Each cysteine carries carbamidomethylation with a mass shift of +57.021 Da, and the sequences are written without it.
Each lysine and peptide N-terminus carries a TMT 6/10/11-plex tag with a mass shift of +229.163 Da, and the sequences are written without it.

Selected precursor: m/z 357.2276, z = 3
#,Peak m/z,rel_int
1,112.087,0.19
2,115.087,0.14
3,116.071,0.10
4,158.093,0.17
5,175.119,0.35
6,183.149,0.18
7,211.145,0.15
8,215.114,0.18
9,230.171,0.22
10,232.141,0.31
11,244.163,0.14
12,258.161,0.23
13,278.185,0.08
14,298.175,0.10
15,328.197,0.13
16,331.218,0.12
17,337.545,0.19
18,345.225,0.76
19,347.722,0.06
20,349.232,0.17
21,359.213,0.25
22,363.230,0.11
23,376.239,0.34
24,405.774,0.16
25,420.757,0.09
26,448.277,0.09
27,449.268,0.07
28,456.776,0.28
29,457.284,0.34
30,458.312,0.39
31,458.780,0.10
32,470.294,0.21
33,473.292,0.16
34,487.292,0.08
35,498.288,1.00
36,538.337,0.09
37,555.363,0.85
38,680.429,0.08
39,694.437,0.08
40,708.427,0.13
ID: ERPLLGR
Certainty: 0.98
Modified residues: only the fixed ones | Formula: C44[13C]4H85N14[15N]O12 | Theoretical neutral mass: 1068.6607 Da | Backbone bonds with an ion: 6 of 6 | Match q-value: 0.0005
Peak identities: 175.119: y1+, 232.141: y2+, 345.225: y3+, 458.312: y4+, 555.363: y5+, 278.185: y5++, 359.213: b1+, 258.161: b2++, 363.230: b4++, 158.093: y1-NH3+, 215.114: y2-NH3+, 328.197: y3-NH3+, 538.337: y5-NH3+, 694.437: y6-NH3+, 347.722: y6-NH3++, 498.288: b2-NH3+, 298.175: b3-NH3++, 708.427: b4-NH3+, 331.218: a1+, 183.149: PL-CO internal, 211.145: PL internal, 112.087: R-NH3 immonium, 230.171: whole tag

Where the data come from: The specimen is from Chlamydomonas reinhardtii. Conditions of this sample: material: extracellular vesicles from culture medium. Proteolytic enzyme: trypsin. Acquired on Orbitrap Fusion with HCD.